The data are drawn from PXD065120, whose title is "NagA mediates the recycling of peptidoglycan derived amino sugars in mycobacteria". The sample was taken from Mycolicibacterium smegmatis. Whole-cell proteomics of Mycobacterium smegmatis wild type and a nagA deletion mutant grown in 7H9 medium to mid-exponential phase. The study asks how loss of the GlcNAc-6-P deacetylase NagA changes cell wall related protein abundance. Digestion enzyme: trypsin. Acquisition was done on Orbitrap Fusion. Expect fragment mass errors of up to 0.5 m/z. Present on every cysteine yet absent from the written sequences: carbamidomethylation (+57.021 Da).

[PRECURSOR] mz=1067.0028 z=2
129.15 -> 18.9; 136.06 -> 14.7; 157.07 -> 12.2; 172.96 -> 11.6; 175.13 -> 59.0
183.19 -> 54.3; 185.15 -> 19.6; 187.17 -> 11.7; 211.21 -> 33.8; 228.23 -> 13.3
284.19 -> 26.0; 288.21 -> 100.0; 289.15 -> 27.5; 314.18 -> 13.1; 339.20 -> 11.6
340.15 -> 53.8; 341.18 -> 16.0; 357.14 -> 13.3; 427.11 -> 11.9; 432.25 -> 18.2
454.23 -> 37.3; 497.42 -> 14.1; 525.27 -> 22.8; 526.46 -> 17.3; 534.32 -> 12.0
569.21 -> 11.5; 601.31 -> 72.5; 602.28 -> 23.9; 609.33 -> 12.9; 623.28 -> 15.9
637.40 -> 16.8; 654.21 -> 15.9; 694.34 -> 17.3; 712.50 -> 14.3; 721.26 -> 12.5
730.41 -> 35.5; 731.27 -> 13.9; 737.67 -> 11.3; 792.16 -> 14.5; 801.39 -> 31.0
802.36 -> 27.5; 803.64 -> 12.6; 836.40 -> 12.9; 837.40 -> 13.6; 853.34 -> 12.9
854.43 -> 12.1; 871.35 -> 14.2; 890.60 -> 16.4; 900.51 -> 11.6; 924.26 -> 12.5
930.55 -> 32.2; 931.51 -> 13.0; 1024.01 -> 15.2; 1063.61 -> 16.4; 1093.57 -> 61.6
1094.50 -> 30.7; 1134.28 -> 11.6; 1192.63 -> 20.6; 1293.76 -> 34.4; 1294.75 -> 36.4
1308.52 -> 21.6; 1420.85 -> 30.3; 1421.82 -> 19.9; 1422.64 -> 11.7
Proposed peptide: GEPLENAETVYEAEPTDIR - confident, 99%
Elemental formula: C91H141N23O36
Theoretical neutral mass: 2131.9910 Da
Precursor error: +0.0 ppm
Share of listed intensity explained: 43%
Cleavages seen: 11 of 18
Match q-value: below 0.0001
Protein match: Prolyl oligopeptidase family protein (MSMEG_0899, A0QQW4)
Position in protein: 200-218
Explained peaks:
m/z 136.06: immonium Y
m/z 157.07: y(1)-18
m/z 175.13: y(1)
m/z 187.17: b(2)
m/z 284.19: b(3)
m/z 288.21: y(2)
m/z 601.31: y(5)
m/z 602.28: y(5) iso1
m/z 623.28: b(6)-17
m/z 694.34: b(7)-17
m/z 730.41: y(6)
m/z 731.27: y(6) iso1
m/z 801.39: y(7)
m/z 930.55: y(8)
m/z 931.51: y(8) iso1
m/z 1093.57: y(9)
m/z 1094.50: y(9) iso1
m/z 1192.63: y(10)
m/z 1293.76: y(11)